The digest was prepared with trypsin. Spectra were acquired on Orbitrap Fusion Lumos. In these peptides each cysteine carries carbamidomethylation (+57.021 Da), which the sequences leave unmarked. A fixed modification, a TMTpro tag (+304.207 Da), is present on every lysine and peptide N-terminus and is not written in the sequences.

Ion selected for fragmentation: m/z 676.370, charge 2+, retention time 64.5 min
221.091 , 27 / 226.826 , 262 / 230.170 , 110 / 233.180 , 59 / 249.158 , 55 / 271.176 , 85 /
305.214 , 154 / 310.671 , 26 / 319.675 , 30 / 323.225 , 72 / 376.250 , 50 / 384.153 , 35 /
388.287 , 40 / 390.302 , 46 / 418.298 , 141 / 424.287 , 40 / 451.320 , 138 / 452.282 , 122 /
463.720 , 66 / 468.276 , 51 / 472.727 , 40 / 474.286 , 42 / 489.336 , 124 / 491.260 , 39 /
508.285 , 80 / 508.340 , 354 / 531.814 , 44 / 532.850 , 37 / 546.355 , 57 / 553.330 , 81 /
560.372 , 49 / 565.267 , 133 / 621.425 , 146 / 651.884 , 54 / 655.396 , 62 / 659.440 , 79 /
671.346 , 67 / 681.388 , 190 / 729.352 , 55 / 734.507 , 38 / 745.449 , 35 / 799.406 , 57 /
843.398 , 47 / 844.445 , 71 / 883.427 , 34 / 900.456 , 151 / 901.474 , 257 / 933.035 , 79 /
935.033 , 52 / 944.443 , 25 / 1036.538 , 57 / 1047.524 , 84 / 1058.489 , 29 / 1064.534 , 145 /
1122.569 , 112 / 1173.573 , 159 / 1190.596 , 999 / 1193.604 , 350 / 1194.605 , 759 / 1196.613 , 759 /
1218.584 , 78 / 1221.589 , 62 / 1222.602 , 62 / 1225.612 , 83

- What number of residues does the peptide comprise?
  The peptide has 8 residues.

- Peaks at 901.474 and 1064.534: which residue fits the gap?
  It works out to 163.060, which fits tyrosine (Y) (residue mass 163.063).

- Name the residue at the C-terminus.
  Arginine [R].

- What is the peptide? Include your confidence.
  1) FTQYGYLR (99%)

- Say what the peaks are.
    271.18 y2-NH3
  305.21 cleaved tag
  424.29 a1
  452.28 b1
  491.26 y4-NH3
  508.29 y4
  553.33 b2
  671.35 y5
  681.39 b3
  799.41 y6
  844.45 b4
  883.43 y7-NH3
  900.46 y7
  901.47 b5
  1036.54 a6
  1064.53 b6

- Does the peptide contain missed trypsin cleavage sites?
  The peptide contains none.

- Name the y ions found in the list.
  y4, y5, y6 and y7.

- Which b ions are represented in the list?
  b1, b2, b3, b4, b5 and b6.

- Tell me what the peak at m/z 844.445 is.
  The ion b4 gives the peak at m/z 844.445; it corresponds to the first 4 residues (FTQY), charge 1+.